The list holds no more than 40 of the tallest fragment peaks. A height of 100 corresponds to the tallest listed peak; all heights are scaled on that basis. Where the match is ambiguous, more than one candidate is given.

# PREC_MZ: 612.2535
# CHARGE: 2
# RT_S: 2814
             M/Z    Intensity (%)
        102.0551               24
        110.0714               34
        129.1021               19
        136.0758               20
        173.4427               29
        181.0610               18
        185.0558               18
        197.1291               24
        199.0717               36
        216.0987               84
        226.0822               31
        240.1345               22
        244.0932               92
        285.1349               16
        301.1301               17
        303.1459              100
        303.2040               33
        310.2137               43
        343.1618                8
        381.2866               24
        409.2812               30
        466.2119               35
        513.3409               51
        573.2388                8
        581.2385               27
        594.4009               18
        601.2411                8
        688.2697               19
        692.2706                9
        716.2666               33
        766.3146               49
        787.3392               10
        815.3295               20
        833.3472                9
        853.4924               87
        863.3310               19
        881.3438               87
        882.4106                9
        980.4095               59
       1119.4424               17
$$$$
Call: NEVDGQDYHF 99%
Mods: none; Chemical formula: C53H70N14O20; Calculated monoisotopic mass: 1222.4891 Da; Mass error: +2.7 ppm; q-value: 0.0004; From protein: Disks large homolog 3 (DLG3, Q92796); Protein positions: 666-675; Organism: Homo sapiens; Observed mass: 1222.492 Da; Residues the ladder does not order: N1-E2, G5-Q6, H9-F10
Identified fragments: 102.0551 immonium E, 110.0714 immonium H, 136.0758 immonium Y, 216.0987 a2, 226.0822 b2-H2O, 244.0932 b2, 285.1349 y2-H2O, 301.1301 YH internal, 303.1459 y2, 343.1618 b3, 466.2119 y3, 581.2385 y4, 692.2706 y5-NH3, 766.3146 y6, 863.3310 y7-H2O, 881.3438 y7, 980.4095 y8

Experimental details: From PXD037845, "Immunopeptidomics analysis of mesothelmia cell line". Species of origin: Homo sapiens. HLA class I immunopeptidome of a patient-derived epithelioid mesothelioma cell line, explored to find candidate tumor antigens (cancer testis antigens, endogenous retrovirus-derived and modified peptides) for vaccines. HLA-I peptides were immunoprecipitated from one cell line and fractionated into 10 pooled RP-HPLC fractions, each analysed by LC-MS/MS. Which protease was used? None; the peptides were measured undigested. The experiment used Orbitrap Fusion as its mass spectrometer.